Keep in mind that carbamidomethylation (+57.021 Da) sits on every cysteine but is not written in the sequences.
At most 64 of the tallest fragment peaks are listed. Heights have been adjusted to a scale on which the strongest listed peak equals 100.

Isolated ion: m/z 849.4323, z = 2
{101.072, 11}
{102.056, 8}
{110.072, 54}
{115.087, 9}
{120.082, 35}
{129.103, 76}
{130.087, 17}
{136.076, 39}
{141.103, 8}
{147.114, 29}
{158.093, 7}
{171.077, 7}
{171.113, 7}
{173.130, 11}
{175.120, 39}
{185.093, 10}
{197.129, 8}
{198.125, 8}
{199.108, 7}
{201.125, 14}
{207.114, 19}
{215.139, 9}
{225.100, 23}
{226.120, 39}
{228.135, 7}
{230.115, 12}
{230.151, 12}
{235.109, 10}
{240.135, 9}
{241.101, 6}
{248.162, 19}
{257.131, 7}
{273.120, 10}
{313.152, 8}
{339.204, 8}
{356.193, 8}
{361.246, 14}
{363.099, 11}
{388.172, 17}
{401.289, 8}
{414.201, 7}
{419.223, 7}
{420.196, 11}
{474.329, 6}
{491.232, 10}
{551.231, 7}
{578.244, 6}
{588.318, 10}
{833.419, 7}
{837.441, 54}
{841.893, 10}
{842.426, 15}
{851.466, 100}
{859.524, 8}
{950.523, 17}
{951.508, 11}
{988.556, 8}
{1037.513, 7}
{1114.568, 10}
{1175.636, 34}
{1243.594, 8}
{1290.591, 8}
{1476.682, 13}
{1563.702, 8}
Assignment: AYSCDLESNAIIITK
Est. probability: 0.99
Modifications: only the fixed ones; Intensity explained: 25%; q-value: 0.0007; Protein match: CDP-diacylglycerol--glycerol-3-phosphate 3-phosphatidyltransferase (PEL1, A0A1D8PQL5); Protein's organism: Candida albicans
Peak identities: [(102.056, "immonium E"), (129.103, "y1-H2O+"), (130.087, "y1-NH3+"), (136.076, "immonium Y"), (147.114, "y1+"), (207.114, "a2+"), (230.151, "y2-H2O+"), (235.109, "b2+"), (248.162, "y2+"), (361.246, "y3+"), (474.329, "y4+"), (859.524, "y8+")]

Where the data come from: Sample from Candida albicans. Recorded for this sample: material: isolated mitochondria; extract: FASP trypsin digest. Digestion was done with trypsin. Spectra were recorded on LTQ Orbitrap Elite using HCD fragmentation.